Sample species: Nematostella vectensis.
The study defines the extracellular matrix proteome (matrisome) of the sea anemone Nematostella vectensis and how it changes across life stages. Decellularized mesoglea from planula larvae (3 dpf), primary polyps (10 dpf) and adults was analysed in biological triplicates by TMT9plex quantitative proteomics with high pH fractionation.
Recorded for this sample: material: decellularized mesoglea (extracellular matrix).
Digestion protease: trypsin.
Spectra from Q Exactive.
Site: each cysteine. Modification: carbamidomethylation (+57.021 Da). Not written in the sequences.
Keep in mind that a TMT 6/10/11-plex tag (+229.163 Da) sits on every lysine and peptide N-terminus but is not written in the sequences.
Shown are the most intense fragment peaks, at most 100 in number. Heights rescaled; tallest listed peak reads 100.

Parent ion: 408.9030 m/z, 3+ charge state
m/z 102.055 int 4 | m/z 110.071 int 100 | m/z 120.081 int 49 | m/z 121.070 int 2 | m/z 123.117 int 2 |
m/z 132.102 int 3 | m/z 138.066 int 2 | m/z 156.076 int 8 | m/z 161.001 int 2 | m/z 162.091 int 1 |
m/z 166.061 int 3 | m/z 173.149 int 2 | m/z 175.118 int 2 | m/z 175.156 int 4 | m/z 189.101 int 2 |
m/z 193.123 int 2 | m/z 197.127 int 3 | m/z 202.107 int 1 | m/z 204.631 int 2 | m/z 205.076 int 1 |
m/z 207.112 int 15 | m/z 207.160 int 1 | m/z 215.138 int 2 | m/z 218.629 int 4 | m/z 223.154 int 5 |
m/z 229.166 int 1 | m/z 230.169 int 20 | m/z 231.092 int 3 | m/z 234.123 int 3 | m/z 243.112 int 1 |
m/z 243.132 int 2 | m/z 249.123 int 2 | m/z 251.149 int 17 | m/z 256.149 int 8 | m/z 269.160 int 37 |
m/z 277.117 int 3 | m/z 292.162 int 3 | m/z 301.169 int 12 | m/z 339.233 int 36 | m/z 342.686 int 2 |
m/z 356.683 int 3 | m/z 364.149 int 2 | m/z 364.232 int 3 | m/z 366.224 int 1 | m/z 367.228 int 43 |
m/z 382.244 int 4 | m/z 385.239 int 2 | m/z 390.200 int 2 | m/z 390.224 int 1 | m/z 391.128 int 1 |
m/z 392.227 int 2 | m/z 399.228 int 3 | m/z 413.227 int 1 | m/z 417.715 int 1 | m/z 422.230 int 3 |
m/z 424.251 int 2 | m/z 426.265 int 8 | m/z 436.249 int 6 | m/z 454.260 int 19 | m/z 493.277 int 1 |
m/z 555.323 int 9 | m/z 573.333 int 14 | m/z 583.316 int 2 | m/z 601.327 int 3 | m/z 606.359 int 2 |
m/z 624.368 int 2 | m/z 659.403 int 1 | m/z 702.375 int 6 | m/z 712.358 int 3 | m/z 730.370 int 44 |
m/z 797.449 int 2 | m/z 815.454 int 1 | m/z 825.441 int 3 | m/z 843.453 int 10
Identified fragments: [(132.10, "y1"), (269.16, "y2"), (382.24, "y3"), (624.37, "y5"), (367.23, "b1"), (454.26, "b2"), (601.33, "b3"), (301.17, "b3 2+"), (730.37, "b4"), (843.45, "b5"), (422.23, "b5 2+"), (251.15, "y2-H2O"), (364.23, "y3-H2O"), (606.36, "y5-H2O"), (436.25, "b2-H2O"), (218.63, "b2-H2O 2+"), (583.32, "b3-H2O"), (292.16, "b3-H2O 2+"), (712.36, "b4-H2O"), (356.68, "b4-H2O 2+"), (825.44, "b5-H2O"), (413.23, "b5-H2O 2+"), (339.23, "a1"), (426.27, "a2"), (573.33, "a3"), (702.38, "a4"), (815.45, "a5"), (215.14, "EI-CO internal"), (243.13, "EI internal"), (249.12, "FE-CO internal"), (277.12, "FE internal"), (364.15, "SFE internal"), (390.20, "FEI internal"), (493.28, "EIIH internal"), (102.06, "imm. E"), (110.07, "imm. H"), (120.08, "imm. F"), (230.17, "intact tag")]
ID: HSFEIIHL
How sure: near certain
PTMs: only the fixed ones
Monoisotopic mass: 1223.6865 Da
Precursor error: +0.5 ppm
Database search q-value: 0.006
Source protein: Small ribosomal subunit protein uS7 domain-containing protein (NEMVEDRAFT_v1g160743, A7RMZ3)
Residues: 100-107
Neutral mass: 1223.687 Da
Specificity: one end was not made by the enzyme